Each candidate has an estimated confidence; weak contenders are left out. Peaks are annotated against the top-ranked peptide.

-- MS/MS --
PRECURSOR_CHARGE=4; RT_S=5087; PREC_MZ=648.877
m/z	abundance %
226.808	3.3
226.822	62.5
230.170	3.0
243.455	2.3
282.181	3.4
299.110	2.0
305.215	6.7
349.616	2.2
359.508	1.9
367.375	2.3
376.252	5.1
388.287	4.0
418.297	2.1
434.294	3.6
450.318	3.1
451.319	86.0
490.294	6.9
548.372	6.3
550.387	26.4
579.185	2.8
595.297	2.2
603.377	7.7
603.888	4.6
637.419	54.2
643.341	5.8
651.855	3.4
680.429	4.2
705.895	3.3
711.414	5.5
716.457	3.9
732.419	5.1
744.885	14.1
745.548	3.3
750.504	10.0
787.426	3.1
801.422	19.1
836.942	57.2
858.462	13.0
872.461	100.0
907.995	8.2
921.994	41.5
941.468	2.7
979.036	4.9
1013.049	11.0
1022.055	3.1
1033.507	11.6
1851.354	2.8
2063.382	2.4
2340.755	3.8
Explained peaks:
305.215: whole tag
376.252: b1
434.294: y1-NH3
451.319: y1
490.294: b2
550.387: y2
603.377: b3
637.419: y3
643.341: b9-NH3++
651.855: b9++
732.419: b4
744.885: b11++
750.504: y4
801.422: b12++
836.942: b13++
872.461: b14++
921.994: b15++
1013.049: b17-H2O++
1022.055: b17++
1033.507: b7
Likeliest peptide: (+304.21)-ANLEGEDIREGLAAVISVK(+304.21) (confidence 99%)
Mods: a TMTpro tag on the N-terminus and a TMTpro tag on K19
Matched intensity: 74%
Bond coverage: 14 of 18
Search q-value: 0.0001
Protein match: DNA gyrase subunit B (gyrB, Q6MRR8)
Position in protein: 312-330
Protein's organism: Bdellovibrio bacteriovorus
Observed mass: 2591.479 Da

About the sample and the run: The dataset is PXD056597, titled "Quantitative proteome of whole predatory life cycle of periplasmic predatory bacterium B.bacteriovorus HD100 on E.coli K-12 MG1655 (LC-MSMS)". Derived from Bdellovibrio bacteriovorus HD100. Recorded for this sample: strain: HD100 and K-12 MG1655; material: cell pellet; genotype: wild type; medium: Ca/HEPES buffer. Proteins were proteolysed with trypsin. For these measurements the instrument was Orbitrap Fusion Lumos.